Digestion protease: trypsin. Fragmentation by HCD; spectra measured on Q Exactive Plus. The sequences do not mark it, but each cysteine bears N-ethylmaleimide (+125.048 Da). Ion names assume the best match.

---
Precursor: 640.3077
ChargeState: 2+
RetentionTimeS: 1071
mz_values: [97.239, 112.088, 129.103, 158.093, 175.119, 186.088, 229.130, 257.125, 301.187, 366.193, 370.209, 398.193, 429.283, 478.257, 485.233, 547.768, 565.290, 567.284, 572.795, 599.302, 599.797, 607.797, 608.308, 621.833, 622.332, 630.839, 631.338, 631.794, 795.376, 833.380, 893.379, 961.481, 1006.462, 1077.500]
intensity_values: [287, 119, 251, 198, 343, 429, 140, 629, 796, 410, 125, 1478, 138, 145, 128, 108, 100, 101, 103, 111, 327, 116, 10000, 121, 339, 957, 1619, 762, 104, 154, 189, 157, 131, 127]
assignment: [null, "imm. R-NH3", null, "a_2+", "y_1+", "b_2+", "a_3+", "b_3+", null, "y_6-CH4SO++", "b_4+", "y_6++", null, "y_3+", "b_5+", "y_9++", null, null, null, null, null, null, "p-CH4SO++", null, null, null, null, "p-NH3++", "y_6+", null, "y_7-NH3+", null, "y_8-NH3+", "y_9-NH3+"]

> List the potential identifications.
#1 NAALDSTEM[+15.9949]RR - 0.99

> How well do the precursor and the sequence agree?
The expected m/z is 640.3066, making the error +1.7 ppm.

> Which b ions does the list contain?
b2, b3, b4 and b5.

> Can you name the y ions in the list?
y1, y3, y6 and y9.